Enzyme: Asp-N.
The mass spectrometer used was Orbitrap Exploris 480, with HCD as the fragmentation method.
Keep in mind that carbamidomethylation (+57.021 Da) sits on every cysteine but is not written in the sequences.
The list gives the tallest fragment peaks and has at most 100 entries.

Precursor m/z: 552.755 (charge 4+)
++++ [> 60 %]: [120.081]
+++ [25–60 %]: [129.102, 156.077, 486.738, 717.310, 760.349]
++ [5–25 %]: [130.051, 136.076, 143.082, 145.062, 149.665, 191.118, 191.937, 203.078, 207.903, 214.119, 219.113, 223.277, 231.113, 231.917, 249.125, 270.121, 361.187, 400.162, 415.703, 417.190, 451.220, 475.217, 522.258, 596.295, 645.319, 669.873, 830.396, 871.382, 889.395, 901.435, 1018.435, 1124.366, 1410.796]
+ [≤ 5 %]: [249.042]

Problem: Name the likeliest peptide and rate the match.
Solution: {"DGLKGSSDEEFAAALYHFNH": 0.99}

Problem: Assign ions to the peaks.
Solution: 156.077 y1, 270.121 y2, 417.190 y3, 717.310 y5, 830.396 y6, 415.703 y6^2, 901.435 y7, 451.220 y7^2, 486.738 y8^2, 522.258 y9^2, 645.319 b7, 760.349 b8, 889.395 b9, 1018.435 b10, 400.162 y3-NH3, 871.382 b9-H2O, 145.062 a2, 143.082 AA internal, 191.118 FA-CO internal, 214.119 AAA internal, 219.113 FA internal, 361.187 FAAA internal, 120.081 F immonium, 136.076 Y immonium

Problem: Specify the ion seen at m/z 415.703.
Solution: mz=415.703; ion=y6^2; description=the last 6 residues (LYHFNH), charge 2+

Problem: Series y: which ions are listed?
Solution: y1, y2, y3, y5, y6, y7, y8 and y9.

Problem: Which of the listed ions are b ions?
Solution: b7, b8, b9 and b10.